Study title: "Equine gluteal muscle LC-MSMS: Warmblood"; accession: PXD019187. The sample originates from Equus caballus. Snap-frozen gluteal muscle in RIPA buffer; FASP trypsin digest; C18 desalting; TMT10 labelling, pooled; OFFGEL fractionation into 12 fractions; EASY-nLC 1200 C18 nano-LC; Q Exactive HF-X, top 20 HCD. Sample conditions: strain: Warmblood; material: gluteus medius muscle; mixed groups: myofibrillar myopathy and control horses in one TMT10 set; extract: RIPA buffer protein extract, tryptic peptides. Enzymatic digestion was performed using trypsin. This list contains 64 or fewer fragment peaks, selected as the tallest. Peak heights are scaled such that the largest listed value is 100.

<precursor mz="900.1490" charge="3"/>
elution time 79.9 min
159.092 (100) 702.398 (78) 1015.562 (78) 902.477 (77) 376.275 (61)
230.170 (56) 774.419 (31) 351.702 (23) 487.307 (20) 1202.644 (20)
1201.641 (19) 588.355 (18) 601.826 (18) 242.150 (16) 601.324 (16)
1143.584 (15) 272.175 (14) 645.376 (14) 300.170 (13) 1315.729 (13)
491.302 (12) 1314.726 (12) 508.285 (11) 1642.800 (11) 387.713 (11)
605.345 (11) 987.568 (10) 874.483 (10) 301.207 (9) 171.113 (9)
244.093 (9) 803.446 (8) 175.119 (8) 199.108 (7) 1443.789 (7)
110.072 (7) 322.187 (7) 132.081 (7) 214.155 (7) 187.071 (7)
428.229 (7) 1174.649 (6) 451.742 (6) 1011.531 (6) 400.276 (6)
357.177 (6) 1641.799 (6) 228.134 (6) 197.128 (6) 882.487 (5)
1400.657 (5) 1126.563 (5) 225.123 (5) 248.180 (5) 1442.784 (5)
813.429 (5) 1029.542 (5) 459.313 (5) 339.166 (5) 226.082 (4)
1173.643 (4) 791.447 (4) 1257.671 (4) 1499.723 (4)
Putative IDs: {"(+229.16)-TGVTGEQIWLQINEPTPNDK(+229.16)": "almost certain, 99%"}
Mods: a TMT 6/10/11-plex tag on the N-terminus and a TMT 6/10/11-plex tag on K20; Chemical formula: C114[13C]8H194N28[15N]2O38; Theoretical neutral mass: 2697.4379 Da; Share of listed intensity explained: 83%; Protein match: Myomesin-1 (MYOM1, A0A9L0SLX0); Residues: 1516-1535; Species: Equus caballus
What each peak is:
159.09 imm W
171.11 PT-CO internal
187.07 GE internal
199.11 PT internal
214.16 QI-CO internal
226.08 NE-H2O internal
228.13 IN internal
230.17 cleaved tag
242.15 QI internal
244.09 NE internal
272.18 IW-CO internal
300.17 IW internal
339.17 INE-H2O internal
351.70 y_4(2+)
357.18 INE internal
376.28 y_1
428.23 QIW internal
459.31 a_3
487.31 b_3
491.30 y_2
588.36 b_4
605.35 y_3
645.38 b_5
702.40 y_4
774.42 b_6
803.45 y_5
874.48 a_7
882.49 y_6-H2O
902.48 b_7
987.57 a_8
1011.53 y_7-H2O
1015.56 b_8
1029.54 y_7
1126.56 y_8-NH3
1143.58 y_8
1173.64 a_9
1201.64 b_9
1202.64 b_9 M+1
1314.73 b_10
1315.73 b_10 M+1
1442.78 b_11
1443.79 b_11 M+1